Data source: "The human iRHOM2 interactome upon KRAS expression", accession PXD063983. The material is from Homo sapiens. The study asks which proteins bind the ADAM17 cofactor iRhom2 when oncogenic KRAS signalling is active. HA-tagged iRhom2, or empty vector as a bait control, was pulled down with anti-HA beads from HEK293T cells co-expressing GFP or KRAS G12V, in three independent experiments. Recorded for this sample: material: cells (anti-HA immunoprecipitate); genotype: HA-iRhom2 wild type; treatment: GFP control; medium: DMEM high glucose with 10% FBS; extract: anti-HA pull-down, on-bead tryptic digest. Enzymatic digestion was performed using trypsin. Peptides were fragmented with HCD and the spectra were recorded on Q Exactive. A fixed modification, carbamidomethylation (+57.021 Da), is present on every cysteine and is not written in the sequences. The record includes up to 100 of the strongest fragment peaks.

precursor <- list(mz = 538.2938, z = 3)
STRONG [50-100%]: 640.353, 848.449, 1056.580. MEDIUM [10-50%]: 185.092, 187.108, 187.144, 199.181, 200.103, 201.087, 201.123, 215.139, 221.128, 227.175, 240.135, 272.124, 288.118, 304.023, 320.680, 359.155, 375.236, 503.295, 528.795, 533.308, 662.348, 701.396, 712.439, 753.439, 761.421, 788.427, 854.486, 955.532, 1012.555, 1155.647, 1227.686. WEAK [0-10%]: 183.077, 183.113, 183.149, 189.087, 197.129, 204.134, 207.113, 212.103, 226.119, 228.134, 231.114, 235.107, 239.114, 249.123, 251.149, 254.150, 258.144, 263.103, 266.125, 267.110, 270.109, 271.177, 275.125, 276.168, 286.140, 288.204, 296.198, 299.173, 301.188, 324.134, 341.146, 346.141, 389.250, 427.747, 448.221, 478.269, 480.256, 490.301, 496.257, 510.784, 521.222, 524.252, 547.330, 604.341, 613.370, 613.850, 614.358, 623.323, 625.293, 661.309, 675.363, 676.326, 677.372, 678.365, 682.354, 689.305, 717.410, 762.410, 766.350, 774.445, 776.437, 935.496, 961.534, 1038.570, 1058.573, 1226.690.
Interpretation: VSAEAVTTTLHQVTR, 99%
PTMs: none; Calculated monoisotopic mass: 1611.8580 Da; Error: +1.0 ppm; Cleavages seen: 12 of 14; From protein: Anaphase-promoting complex subunit 2 (ANAPC2, Q9UJX6); Position in protein: 256-270; Taxon: Homo sapiens; Order taken from the database: V1-S2, T14-R15
Marked peaks: 187.11 b2 | 240.14 b3-H2O | 258.14 b3 | 270.11 internal-SAE-H2O | 272.12 internal-AEA | 276.17 y2 | 288.12 internal-SAE | 320.68 y5++ | 359.16 internal-SAEA | 375.24 y3 | 427.75 y7++ | 478.27 y8++ | 480.26 internal-TLHQ | 503.30 y4 | 528.80 y9++ | 613.85 y11++ | 614.36 y11++ isotope | 623.32 y5-NH3 | 640.35 y5 | 678.37 y12++ | 753.44 y6 | 854.49 y7 | 955.53 y8 | 1038.57 y9-H2O | 1056.58 y9 | 1155.65 y10 | 1226.69 y11 | 1227.69 y11 isotope